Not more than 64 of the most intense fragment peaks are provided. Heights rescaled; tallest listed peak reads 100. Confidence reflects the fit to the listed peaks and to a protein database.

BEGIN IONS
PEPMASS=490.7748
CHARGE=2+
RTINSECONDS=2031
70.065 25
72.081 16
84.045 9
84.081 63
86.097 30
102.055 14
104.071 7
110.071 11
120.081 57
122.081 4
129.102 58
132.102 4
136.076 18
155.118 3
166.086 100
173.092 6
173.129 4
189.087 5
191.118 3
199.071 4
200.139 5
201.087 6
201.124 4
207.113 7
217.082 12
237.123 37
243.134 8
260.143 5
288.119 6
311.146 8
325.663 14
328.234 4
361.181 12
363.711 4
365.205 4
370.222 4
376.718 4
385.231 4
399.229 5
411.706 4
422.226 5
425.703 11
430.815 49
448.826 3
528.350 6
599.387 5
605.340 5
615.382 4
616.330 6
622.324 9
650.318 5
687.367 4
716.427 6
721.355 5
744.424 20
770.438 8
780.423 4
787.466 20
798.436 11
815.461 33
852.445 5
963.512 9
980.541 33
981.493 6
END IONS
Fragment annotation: 84.045 -> immonium E-H2O; 84.081 -> immonium K-NH3; 86.097 -> immonium L/I; 102.055 -> immonium E; 120.081 -> immonium F; 166.086 -> y1; 200.139 -> b2; 237.123 -> y2; 288.119 -> int SEA; 328.234 -> b3; 363.711 -> b7-H2O^2+; 399.229 -> b8-H2O^2+; 528.350 -> b5; 615.382 -> b6; 716.427 -> a7; 744.424 -> b7; 787.466 -> a8; 798.436 -> b8-NH3; 815.461 -> b8; 852.445 -> y8; 980.541 -> precursor
Candidate sequences: {"KAKSLSEAF": "99%"}
Mass error: +1.2 ppm
Matched intensity: 54%
Precursor neutral mass: 979.535 Da
Looks chimeric with: RAHGPMAEL (2+), giving 132.102 -> y1; 365.205 -> b3; 422.226 -> b4; 650.318 -> b6; 721.355 -> b7

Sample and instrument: Organisms in this study: Homo sapiens and Human immunodeficiency virus 1. Conditions of this sample: strain: CD4.221-C*12:02; material: B lymphoblastoid cells; treatment: HIV-1 NL4-3 PolV472A infection; genotype: virus Pol V472A mutant; time: 3 days post infection; extract: HLA class I peptides (W6/32 immunoprecipitation); fraction: odd fraction pool. Sample preparation did not include digestion with a protease. Measured on Q Exactive HF.